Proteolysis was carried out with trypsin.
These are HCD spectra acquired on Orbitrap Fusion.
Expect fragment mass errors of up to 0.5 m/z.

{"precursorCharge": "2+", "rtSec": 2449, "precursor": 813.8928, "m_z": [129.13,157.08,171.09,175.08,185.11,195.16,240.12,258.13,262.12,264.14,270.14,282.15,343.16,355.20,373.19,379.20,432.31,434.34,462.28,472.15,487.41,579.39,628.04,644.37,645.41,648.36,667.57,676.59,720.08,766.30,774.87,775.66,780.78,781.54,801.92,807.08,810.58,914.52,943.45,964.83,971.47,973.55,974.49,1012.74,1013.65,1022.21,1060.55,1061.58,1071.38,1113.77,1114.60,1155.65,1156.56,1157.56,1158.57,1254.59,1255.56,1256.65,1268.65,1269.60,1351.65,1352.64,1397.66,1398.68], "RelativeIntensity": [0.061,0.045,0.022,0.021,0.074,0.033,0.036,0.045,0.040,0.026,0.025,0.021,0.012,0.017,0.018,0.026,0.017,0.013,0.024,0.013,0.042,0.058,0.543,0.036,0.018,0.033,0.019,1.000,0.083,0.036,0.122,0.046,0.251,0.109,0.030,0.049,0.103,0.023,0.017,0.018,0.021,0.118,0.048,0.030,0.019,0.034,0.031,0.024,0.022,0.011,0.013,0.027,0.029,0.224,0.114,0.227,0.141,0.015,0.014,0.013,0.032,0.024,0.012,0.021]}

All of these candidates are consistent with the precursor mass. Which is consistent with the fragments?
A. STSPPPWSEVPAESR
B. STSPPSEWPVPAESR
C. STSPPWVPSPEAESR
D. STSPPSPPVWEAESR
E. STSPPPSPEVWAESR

E, which is STSPPPSPEVWAESR. Counting the matched b and y ions gives 12 for A, 11 for B, 13 for C, 13 for D and 15 for E.

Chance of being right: 99%
Assignments: y1 175.08, y2 262.12, y4 462.28, y5 648.36, y8 973.55, y8^2 487.41, y9 1060.55, y10 1157.56, y10^2 579.39, y11 1254.59, y11^2 628.04, y12 1351.65, y12^2 676.59, y13^2 720.08, y1-18 157.08, b2-18 171.09, b3-18 258.13, y8 iso1 974.49, y9 iso1 1061.58, y10 iso1 1158.57, y11 iso1 1255.56, y12 iso1 1352.64